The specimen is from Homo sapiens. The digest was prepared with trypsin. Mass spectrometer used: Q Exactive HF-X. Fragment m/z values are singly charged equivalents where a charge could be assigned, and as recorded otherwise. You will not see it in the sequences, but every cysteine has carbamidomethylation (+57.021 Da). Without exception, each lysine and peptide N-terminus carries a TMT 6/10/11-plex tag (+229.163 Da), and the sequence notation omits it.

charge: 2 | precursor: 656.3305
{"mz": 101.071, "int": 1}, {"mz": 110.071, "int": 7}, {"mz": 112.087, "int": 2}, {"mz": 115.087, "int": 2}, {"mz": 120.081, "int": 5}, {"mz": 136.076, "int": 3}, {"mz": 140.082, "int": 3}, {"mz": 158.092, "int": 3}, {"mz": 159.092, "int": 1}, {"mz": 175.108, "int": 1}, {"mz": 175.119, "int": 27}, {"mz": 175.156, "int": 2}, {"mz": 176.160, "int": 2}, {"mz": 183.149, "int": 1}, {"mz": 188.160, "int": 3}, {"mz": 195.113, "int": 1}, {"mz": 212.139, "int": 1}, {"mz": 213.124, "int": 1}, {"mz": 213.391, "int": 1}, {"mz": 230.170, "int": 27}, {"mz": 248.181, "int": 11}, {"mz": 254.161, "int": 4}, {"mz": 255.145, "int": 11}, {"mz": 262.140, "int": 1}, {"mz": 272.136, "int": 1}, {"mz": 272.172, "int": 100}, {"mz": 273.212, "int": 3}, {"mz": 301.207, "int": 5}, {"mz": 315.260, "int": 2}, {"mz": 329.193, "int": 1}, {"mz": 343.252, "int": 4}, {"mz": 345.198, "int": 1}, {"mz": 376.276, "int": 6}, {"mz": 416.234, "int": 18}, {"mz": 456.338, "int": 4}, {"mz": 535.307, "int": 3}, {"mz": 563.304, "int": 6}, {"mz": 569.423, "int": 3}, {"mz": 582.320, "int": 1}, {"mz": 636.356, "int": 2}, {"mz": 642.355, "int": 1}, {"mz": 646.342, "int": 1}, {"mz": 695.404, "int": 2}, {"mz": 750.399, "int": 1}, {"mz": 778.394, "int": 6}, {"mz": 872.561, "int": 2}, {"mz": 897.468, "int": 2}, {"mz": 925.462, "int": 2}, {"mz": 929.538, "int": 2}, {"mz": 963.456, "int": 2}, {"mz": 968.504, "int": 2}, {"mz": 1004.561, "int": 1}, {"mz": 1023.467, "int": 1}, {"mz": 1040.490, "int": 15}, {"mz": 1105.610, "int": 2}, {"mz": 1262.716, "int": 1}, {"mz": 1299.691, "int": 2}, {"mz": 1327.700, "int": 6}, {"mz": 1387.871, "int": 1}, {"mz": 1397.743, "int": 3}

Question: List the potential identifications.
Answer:
1) ADFTNFDPR (99%)

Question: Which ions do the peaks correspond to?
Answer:
| m/z | ion |
|---|---|
| 175.119 | y1 |
| 272.172 | y2 |
| 301.207 | b1 |
| 416.234 | b2 |
| 563.304 | b3 |
| 778.394 | b5 |
| 925.462 | b6 |
| 1040.490 | b7 |
| 158.092 | y1-NH3 |
| 254.161 | y2-H2O |
| 255.145 | y2-NH3 |
| 646.342 | b4-H2O |
| 1023.467 | b7-NH3 |
| 273.212 | a1 |
| 535.307 | a3 |
| 750.399 | a5 |
| 897.468 | a6 |
| 112.087 | Imm-R-NH3 |
| 120.081 | Imm-F |
| 230.170 | whole tag |

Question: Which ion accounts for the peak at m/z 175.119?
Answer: At m/z 175.119 the ion is y1, which denotes the last residue (R), charge 1+.

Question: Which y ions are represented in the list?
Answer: y1 and y2.